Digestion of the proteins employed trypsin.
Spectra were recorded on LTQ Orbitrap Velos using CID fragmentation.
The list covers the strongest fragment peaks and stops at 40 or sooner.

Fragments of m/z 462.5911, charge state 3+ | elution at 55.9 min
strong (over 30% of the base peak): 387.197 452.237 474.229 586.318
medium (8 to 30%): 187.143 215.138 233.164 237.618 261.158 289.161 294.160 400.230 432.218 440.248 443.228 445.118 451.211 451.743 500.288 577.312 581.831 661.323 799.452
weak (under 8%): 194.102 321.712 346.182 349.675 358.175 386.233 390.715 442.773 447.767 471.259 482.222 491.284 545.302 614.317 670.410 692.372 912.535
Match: TLDKVIEISPDR [highly likely, 90%]
Molecular formula: C60H104N16O21 | Theoretical neutral mass: 1384.7562 Da | Order taken from the database: T1-L2, D3-I6, P10-R12
Ions assigned:
ion	m/z
y3	387.20
y3^2	194.10
y4	474.23
y4^2	237.62
y5^2	294.16
y10^2	586.32
b2	215.14
b6	670.41
b7	799.45
b7^2	400.23
b8	912.54
b9^2	500.29
y6-H2O^2	349.68
y10-H2O^2	577.31
b4-H2O	440.25
b8-H2O^2	447.77
b9-H2O^2	491.28
a2	187.14